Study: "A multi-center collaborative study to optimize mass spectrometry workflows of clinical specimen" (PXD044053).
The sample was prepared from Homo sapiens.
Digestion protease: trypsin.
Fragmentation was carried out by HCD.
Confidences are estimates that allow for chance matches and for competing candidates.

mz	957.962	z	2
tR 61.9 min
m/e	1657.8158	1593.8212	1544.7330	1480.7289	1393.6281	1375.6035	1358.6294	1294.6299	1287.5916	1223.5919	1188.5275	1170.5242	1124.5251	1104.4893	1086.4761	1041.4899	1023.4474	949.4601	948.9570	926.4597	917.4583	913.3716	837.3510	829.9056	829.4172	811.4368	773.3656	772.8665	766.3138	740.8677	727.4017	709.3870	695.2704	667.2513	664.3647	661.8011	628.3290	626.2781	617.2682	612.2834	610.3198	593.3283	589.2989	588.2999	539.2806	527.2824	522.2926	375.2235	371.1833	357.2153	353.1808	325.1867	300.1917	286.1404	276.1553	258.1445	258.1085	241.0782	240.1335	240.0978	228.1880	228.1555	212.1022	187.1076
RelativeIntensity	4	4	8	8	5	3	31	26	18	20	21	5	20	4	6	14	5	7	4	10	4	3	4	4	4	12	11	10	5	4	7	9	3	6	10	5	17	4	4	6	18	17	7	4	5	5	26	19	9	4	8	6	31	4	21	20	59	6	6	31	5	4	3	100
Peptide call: EQLK[Carboxymethyl]AVM[Oxidation]DDFAAFVEK
Est. probability: 0.75
Neutral mass: 1913.909 Da
Interpreted peaks:
240.0978 → b2-H2O
241.0782 → b2-NH3
258.1085 → b2
258.1445 → y2-H2O
276.1553 → y2
300.1917 → int(LK[Carboxymethyl])
353.1808 → b3-H2O
357.2153 → y3-H2O
375.2235 → y3
522.2926 → y4
539.2806 → b4-H2O
593.3283 → y5
610.3198 → b5-H2O
626.2781 → b10^2
628.3290 → b5
661.8011 → b11^2
664.3647 → y6
709.3870 → b6-H2O
727.4017 → b6
740.8677 → y13-CH4SO^2
772.8665 → y13^2
773.3656 → y13^2+i
811.4368 → y7
829.4172 → y14^2
926.4597 → y8
948.9570 → p-H2O^2
949.4601 → p-H2O^2+i
1041.4899 → y9
1086.4761 → b9-H2O
1104.4893 → b9
1124.5251 → y10-CH4SO
1170.5242 → y10-H2O
1188.5275 → y10
1223.5919 → y11-CH4SO
1287.5916 → y11
1294.6299 → y12-CH4SO
1358.6294 → y12
1393.6281 → b12
1480.7289 → y13-CH4SO
1544.7330 → y13
1593.8212 → y14-CH4SO
1657.8158 → y14